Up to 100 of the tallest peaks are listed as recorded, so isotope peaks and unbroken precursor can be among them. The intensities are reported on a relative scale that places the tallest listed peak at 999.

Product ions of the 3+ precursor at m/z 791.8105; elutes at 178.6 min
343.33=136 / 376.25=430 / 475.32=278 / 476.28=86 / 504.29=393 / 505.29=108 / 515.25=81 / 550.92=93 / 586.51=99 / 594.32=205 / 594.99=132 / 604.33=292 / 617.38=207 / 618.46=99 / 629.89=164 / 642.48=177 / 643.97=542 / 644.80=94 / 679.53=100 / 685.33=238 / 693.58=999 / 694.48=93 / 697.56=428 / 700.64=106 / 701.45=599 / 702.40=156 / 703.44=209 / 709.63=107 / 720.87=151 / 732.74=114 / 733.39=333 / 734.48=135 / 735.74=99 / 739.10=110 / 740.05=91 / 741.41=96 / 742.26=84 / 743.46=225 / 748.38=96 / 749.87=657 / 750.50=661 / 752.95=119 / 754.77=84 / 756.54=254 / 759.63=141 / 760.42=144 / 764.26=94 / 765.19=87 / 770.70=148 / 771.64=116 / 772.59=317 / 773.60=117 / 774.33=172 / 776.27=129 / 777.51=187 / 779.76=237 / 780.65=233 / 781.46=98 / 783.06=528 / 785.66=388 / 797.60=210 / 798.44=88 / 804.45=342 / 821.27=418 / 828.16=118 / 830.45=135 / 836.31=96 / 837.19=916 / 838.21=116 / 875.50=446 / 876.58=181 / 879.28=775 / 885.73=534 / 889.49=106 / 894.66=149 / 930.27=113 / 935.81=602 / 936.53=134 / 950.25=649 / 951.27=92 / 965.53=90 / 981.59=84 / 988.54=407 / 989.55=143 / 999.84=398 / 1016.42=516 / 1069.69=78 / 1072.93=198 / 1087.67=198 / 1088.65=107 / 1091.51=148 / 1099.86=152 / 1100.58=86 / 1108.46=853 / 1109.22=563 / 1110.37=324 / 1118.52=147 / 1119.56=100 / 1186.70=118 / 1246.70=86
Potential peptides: {"[TMT6plex]-LTAADEK[TMT6plex]VVLAAEEVK[TMT6plex]": "99%"}
Calculated monoisotopic mass: 2372.4135 Da; Share of listed intensity explained: 48%; Bonds covered: 15 of 15; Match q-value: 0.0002; Species: Rattus norvegicus; Order not shown by the fragments: none
Assigned peaks: 693.58 [b9 2+], 837.19 [y11 2+], 749.87 [b10 2+], 950.25 [b14 2+], 701.45 [b5], 643.97 [b8 2+], 885.73 [b13 2+], 1016.42 [y15 2+], 875.50 [y6], 376.25 [y1], 821.27 [b12 2+], 988.54 [y7], 999.84 [b15 2+], 785.66 [b11 2+], 804.45 [y5], 733.39 [y4], 772.59 [y10 2+], 604.33 [y3], 475.32 [y2], 594.32 [b7 2+ or y9 2+], 1087.67 [y8], 876.58 [y6 iso1], 702.40 [b5 iso1], 894.66 [y12 2+], 989.55 [y7 iso1], 343.33 [b1], 734.48 [y4 iso1], 830.45 [b6], 1186.70 [y9], 930.27 [y13 2+], 1088.65 [y8 iso1], 965.53 [y14 2+], 476.28 [y2 iso1], 515.25 [b3], 1069.69 [y8-H2O]

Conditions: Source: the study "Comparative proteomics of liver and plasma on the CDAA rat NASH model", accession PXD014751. The sample comes from Rattus norvegicus. The sample was digested using trypsin. Fragment spectra were generated by CID and measured on Orbitrap Fusion Lumos. Fragment tolerance: 0.5 m/z.